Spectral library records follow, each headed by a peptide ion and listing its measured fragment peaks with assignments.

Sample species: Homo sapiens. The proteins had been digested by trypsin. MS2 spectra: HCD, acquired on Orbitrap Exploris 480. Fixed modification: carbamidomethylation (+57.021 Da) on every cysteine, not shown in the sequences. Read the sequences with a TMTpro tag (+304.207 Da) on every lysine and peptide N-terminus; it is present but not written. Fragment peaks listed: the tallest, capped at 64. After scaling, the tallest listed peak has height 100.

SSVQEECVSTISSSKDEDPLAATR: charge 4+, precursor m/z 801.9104
175.119 9 y1
187.144 3
199.071 3
213.087 3 int DP
230.170 9
232.111 8 int CV-CO
241.082 14 int EE-H2O
258.108 10 int QE
259.092 8 int EE
260.106 3 int CV
275.679 3
276.167 3 y2
280.672 3
289.677 6
290.080 4 int EC
305.214 5 tag ion
310.103 6
328.114 6
329.129 4
347.204 4 y3
353.706 9
388.288 3
392.246 6 b1
418.225 12
461.268 7 b2-H2O
479.278 23 b2
482.749 8
517.259 6
550.352 9 a3
560.336 7 b3-H2O
577.342 3
578.347 55 b3
628.377 100 y6
678.411 3 a4
705.402 3
706.405 50 b4
710.392 3 y10++
743.405 5 y7
753.908 6 y11++
797.424 9 y12++
807.451 3 a5
835.448 23 b5
840.939 24 y13++
872.447 9 y8
879.436 3
897.482 8 y14++
936.496 3 a6
948.006 6 y15++
964.491 29 b6
966.474 4
973.511 4
987.474 6 y9
991.522 16 y16++
1033.512 17
1041.056 4 y17++
1053.501 9
1124.522 10 b7
1166.587 3
1354.666 6 y22-H2O++
1523.746 3
1524.751 4 b11
1525.754 5 b11 13C
1825.914 3
1826.917 4
How sure: 0.99

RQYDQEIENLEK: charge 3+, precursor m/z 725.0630
110.071 11
112.051 4
112.087 4 immonium R-NH3
119.082 28
120.081 43
136.062 10
136.076 9 immonium Y
152.057 21
158.092 6
173.149 4
175.119 20
213.087 8
221.129 4
227.049 9
230.170 29
234.091 10
249.123 4
262.086 41
277.118 12
280.111 9
305.215 17 tag ion
308.106 6
309.120 5
318.145 15
322.188 28
323.225 5
327.130 7
332.203 7
360.155 13
378.166 8
388.288 11
391.143 4
409.154 11
434.236 18 b4++
437.149 6
451.320 55 y1
520.187 4
529.782 5
538.197 4
548.373 5
548.790 7
559.320 4
562.786 14 b6++
566.348 10
580.363 12 y2
619.329 5 b7++
663.400 100
671.007 6
683.850 6 b8++
684.352 6 b8++ 13C
712.347 4
740.872 9 b9++
763.438 4
810.468 17
845.419 4
867.464 9 b4
911.517 7
927.945 5
928.449 8
1009.527 5
1096.571 4 a6
1124.568 7 b6
1534.708 4
1863.954 4
How sure: 0.99

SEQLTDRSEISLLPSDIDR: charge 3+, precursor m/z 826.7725
110.071 21
112.050 7
112.087 8 immonium R-NH3
116.071 6
120.081 6
136.062 12
136.076 10
152.057 23
157.108 4 y1-H2O
158.092 8 y1-NH3
159.091 5
175.119 100 y1
201.123 6 int IS
230.170 19
273.119 8 y2-NH3
290.146 6 y2
300.119 14 int PSD
305.214 12 tag ion
385.207 4
399.725 5
403.230 53 y3
434.257 6
451.320 12
491.293 6
521.289 7 b2
528.229 7 int PSDID
571.316 8
642.308 5
649.346 9 b3
675.844 7 b9++
685.315 9 y6-NH3
702.341 30 y6
750.904 21 y13++
762.433 7 b4
766.897 5 b11-H2O++
775.903 13 b11++
815.425 9 y7
818.445 6
832.446 11 b12++
888.987 7 b13++
928.510 5 y8
978.507 6 b6
979.512 7 y17++
1015.542 14 y9
1038.538 5 b16++
1050.523 10
1128.627 10 y10
1145.087 5
1152.586 6
1153.087 16
1161.091 13
1161.594 32
1162.095 62
1175.587 5
1177.094 7
1326.690 4 y12-H2O
1344.702 7 y12
1496.764 8
1497.773 9
1498.774 9
1594.855 4
1622.843 5
1920.956 7
2149.075 4
How sure: 0.99